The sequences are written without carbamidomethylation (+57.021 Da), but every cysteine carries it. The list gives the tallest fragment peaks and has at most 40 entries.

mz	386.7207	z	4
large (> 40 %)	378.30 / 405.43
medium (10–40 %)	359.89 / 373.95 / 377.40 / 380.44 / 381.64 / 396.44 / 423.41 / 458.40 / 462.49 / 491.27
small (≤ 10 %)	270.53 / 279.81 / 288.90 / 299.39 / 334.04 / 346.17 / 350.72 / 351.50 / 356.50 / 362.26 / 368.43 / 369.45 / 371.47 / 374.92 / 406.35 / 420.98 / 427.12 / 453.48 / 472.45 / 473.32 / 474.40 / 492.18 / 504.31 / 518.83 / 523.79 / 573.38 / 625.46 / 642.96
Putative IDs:
1. KHLEINPDHSIIK, probability 0.99
Monoisotopic mass: 1542.8518 Da
Mass error: +1.2 ppm
Share of listed intensity explained: 22%
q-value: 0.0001
Order not shown by the fragments: K1-E4, P7-K13
Peak annotations: 396.44 = y7-H2O^2 | 405.43 = y7^2 | 462.49 = y8^2 | 491.27 = b4-NH3 | 492.18 = b4-NH3 isotope | 518.83 = y9^2

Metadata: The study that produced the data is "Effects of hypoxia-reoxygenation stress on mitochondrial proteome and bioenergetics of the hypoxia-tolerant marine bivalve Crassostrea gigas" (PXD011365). Species: Magallana gigas. The sample: material: gill mitochondria; extract: phosphoprotein-enriched mitochondrial proteins. Protease: trypsin. The fragment scans are low resolution (about ±0.5 m/z).